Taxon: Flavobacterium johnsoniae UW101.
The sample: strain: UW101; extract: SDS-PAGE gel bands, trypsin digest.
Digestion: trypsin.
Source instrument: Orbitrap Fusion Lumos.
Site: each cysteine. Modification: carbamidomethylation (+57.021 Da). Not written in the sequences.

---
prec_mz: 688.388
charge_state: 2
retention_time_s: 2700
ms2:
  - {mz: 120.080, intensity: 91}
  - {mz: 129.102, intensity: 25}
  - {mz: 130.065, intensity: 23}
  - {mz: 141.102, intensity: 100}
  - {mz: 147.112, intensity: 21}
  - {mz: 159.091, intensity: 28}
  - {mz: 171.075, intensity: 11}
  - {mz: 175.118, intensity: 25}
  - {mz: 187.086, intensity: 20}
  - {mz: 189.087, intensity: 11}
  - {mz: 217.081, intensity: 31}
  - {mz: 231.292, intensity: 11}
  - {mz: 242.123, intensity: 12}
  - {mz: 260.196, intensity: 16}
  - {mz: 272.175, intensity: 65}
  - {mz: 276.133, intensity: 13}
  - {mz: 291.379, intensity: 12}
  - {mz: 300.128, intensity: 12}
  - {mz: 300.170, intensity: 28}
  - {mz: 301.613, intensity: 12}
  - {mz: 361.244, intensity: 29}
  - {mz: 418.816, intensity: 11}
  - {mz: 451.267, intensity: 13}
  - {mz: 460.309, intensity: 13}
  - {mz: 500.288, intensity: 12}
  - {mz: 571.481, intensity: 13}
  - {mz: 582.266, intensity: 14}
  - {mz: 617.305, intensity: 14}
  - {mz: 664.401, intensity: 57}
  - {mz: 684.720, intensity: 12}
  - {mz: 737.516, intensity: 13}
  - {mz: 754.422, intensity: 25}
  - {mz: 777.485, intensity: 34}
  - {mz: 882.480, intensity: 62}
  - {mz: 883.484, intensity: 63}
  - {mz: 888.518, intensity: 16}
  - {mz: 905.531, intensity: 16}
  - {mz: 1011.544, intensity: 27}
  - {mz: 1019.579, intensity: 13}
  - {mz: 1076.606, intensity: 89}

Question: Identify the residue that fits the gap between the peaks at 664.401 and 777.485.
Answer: The distance between the peaks is 113.084, which fits the residue mass of leucine or isoleucine (L/I), 113.084.

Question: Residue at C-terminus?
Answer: Lysine [K].

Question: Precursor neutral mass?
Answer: Result 1374.761 Da; calc: (m/z − 1.00728) × 2.

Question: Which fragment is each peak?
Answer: 120.080 is imm F, 129.102 is y1-H2O, 147.112 is y1, 159.091 is imm W, 260.196 is y2, 272.175 is a2, 300.128 is GNQ internal, 300.170 is b2, 361.244 is y3, 460.309 is y4, 582.266 is b5-NH3, 664.401 is y6, 777.485 is y7, 888.518 is y8-NH3, 1019.579 is y9, 1076.606 is y10

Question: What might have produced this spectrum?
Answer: LWGNQIGFVTIK
P(correct): 0.99

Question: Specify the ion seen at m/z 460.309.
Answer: The identity of the m/z 460.309 peak is y4: the last 4 residues (VTIK), charge 1+.

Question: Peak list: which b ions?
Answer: b2.

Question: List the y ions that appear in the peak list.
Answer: y1, y2, y3, y4, y6, y7, y9 and y10.